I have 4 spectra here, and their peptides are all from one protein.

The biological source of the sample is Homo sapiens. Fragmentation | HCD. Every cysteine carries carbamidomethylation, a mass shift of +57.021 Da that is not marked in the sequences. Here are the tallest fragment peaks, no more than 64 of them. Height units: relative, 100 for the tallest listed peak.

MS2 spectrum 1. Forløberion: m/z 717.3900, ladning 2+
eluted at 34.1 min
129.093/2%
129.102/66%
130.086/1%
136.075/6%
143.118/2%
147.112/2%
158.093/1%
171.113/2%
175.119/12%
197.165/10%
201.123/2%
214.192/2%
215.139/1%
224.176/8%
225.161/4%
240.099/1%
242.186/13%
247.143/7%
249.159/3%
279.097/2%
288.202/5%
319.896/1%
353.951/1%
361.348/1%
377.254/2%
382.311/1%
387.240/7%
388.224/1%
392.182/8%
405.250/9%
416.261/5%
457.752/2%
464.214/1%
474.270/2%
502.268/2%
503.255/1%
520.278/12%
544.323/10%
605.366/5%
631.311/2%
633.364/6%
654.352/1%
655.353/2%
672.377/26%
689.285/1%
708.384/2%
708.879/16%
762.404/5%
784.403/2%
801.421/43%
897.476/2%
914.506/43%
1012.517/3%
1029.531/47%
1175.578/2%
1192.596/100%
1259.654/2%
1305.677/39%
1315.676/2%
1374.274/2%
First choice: KLYDIEQQQIR (confident, 99%)
Peak labels: 175.119 -> y1, 288.202 -> y2, 416.261 -> y3, 544.323 -> y4, 672.377 -> y5, 801.421 -> y6, 914.506 -> y7, 457.752 -> y7++, 1029.531 -> y8, 1192.596 -> y9, 1305.677 -> y10, 242.186 -> b2, 405.250 -> b3, 520.278 -> b4, 633.364 -> b5, 762.404 -> b6, 1259.654 -> b10, 158.093 -> y1-NH3, 655.353 -> y5-NH3, 784.403 -> y6-NH3, 897.476 -> y7-NH3, 1012.517 -> y8-NH3, 1175.578 -> y9-NH3, 224.176 -> b2-H2O, 225.161 -> b2-NH3, 387.240 -> b3-H2O, 388.224 -> b3-NH3, 502.268 -> b4-H2O, 503.255 -> b4-NH3, 214.192 -> a2, 377.254 -> a3, 605.366 -> a5, 708.384 -> precursor-H2O++, 708.879 -> precursor-NH3++, 279.097 -> int(YD), 392.182 -> int(LYD), 136.075 -> immonium Y

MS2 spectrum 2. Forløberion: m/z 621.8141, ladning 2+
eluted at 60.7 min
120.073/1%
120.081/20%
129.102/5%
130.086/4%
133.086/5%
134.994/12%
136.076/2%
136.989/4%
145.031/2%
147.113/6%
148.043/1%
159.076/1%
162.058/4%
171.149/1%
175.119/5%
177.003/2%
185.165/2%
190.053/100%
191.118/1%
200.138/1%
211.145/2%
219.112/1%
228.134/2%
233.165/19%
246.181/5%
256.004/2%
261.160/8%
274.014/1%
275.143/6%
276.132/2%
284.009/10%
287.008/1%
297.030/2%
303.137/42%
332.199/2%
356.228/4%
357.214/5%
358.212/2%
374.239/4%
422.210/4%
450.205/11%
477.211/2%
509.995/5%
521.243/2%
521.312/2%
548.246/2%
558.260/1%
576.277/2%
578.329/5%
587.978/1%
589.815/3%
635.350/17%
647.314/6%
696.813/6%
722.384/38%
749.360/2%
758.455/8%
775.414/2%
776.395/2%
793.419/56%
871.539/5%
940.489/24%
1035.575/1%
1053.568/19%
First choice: (ac)-M(ox)LFASGGFQVK (confident, 99%)
Peak labels: 147.113 -> y1, 246.181 -> y2, 374.239 -> y3, 521.312 -> y4, 578.329 -> y5, 635.350 -> y6, 722.384 -> y7, 793.419 -> y8, 940.489 -> y9, 1053.568 -> y10, 190.053 -> b1, 303.137 -> b2, 450.205 -> b3, 521.243 -> b4, 129.102 -> y1-H2O, 130.086 -> y1-NH3, 356.228 -> y3-H2O, 357.214 -> y3-NH3, 775.414 -> y8-H2O, 776.395 -> y8-NH3, 162.058 -> a1, 275.143 -> a2, 422.210 -> a3, 589.815 -> precursor-CH4SO++, 159.076 -> int(AS), 191.118 -> int(FA-CO), 200.138 -> int(QV-CO), 219.112 -> int(FA), 228.134 -> int(QV), 233.165 -> int(LF-CO), 261.160 -> int(LF), 276.132 -> int(FQ), 332.199 -> int(LFA), 120.081 -> immonium F

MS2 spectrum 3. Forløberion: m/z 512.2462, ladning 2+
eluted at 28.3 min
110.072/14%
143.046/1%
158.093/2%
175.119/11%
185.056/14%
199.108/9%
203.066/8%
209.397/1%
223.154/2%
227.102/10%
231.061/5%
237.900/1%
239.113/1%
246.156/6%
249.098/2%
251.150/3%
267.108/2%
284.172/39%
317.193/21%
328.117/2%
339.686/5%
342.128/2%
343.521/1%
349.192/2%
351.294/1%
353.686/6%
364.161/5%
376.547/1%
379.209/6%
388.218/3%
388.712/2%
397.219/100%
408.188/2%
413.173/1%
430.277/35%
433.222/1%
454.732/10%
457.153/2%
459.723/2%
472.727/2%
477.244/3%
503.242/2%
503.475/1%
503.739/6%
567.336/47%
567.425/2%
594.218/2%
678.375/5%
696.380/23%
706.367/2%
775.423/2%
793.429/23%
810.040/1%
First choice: DDPEHLAAR (confident, 99%)
Peak labels: 175.119 -> y1, 246.156 -> y2, 317.193 -> y3, 430.277 -> y4, 567.336 -> y5, 284.172 -> y5++, 696.380 -> y6, 793.429 -> y7, 397.219 -> y7++, 454.732 -> y8++, 231.061 -> b2, 328.117 -> b3, 457.153 -> b4, 594.218 -> b5, 158.093 -> y1-NH3, 339.686 -> y6-H2O++, 775.423 -> y7-H2O, 388.218 -> y7-H2O++, 203.066 -> a2, 503.242 -> precursor-H2O++, 503.739 -> precursor-NH3++, 199.108 -> int(PE-CO), 223.154 -> int(HL-CO), 227.102 -> int(PE), 239.113 -> int(EH-CO), 249.098 -> int(EH-H2O), 251.150 -> int(HL), 267.108 -> int(EH), 342.128 -> int(DPE), 364.161 -> int(PEH), 477.244 -> int(PEHL), 110.072 -> immonium H

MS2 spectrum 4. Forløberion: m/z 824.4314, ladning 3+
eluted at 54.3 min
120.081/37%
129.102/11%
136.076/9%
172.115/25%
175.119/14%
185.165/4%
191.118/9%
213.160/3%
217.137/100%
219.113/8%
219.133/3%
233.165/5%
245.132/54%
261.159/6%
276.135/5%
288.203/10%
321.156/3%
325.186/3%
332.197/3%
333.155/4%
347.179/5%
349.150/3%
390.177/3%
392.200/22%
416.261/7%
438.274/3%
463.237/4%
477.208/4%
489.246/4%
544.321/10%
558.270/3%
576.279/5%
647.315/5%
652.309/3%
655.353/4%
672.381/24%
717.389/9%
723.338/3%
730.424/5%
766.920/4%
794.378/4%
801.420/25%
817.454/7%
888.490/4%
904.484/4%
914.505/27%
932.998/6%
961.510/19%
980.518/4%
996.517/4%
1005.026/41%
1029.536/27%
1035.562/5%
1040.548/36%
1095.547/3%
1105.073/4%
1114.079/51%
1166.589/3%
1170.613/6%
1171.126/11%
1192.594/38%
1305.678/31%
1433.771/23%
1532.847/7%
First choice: MLFASGGFQVKLYDIEQQQIR (confident, 99%)
Peak labels: 175.119 -> y1, 288.203 -> y2, 416.261 -> y3, 544.321 -> y4, 672.381 -> y5, 801.420 -> y6, 914.505 -> y7, 1029.536 -> y8, 1192.594 -> y9, 1305.678 -> y10, 1433.771 -> y11, 717.389 -> y11++, 1532.847 -> y12, 766.920 -> y12++, 904.484 -> y14++, 932.998 -> y15++, 961.510 -> y16++, 1005.026 -> y17++, 1040.548 -> y18++, 1114.079 -> y19++, 1170.613 -> y20++, 245.132 -> b2, 392.200 -> b3, 463.237 -> b4, 655.353 -> y5-NH3, 996.517 -> y17-NH3++, 1105.073 -> y19-H2O++, 217.137 -> a2, 191.118 -> int(FA-CO), 219.113 -> int(FA), 233.165 -> int(LF-CO), 261.159 -> int(LF), 276.135 -> int(FQ), 332.197 -> int(LFA), 333.155 -> int(GFQ), 349.150 -> int(SGGF), 390.177 -> int(GGFQ), 120.081 -> immonium F, 136.076 -> immonium Y

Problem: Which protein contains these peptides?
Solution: Lambda-crystallin homolog (CRYL1, Q9Y2S2).

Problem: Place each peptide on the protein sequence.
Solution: MLFASGGFQVK (23-33), MLFASGGFQVKLYDIEQQQIR (23-43), KLYDIEQQQIR (33-43), DDPEHLAAR (290-298).

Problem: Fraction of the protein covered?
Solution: Together they cover 30 out of 319 residues (9%).